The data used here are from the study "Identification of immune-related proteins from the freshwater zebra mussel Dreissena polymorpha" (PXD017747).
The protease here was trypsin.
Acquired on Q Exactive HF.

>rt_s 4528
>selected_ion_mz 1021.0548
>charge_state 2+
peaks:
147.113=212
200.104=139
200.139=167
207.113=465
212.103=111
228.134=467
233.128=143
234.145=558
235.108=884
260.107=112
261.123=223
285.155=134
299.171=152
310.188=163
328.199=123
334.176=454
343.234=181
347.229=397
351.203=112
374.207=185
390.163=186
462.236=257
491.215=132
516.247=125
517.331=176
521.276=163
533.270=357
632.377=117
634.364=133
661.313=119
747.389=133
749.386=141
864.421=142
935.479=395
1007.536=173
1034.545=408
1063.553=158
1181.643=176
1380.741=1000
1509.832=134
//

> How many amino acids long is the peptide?
It contains 18 residues.

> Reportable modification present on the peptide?
No, nothing to report.

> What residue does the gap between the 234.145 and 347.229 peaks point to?
Between the peaks lies a gap of 113.084, matching leucine or isoleucine (L/I), for which the residue mass is 113.084.

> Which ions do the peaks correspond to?
147.11	y1 +K
234.15	y2 +S
347.23	y3 +I
517.33	y5 +AV
747.39	y7 +DD
1007.54	y9 +FI
1380.74	y12 +PYI
235.11	b2 +SF
334.18	b3 +V
462.24	b4 +Q
533.27	b5 +A
1181.64	b10
516.25	b5-NH3
207.11	a2
200.10	int QA
200.14	int AK
228.13	int VQ
233.13	int PY-CO
261.12	int PY
299.17	int VQA
328.20	int QAK
374.21	int PYI
491.22	int FIDD
521.28	int PYIF
634.36	int PYIFI
749.39	int PYIFID

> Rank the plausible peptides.
SFVQAKPYIFIDDAVISK (confident, 99%)

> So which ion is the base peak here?
What appears at m/z 1380.741 is y12, namely the last 12 residues (PYIFIDDAVISK), charge 1+.

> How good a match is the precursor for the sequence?
Calculated m/z 1021.0539 implies an error of +0.9 ppm.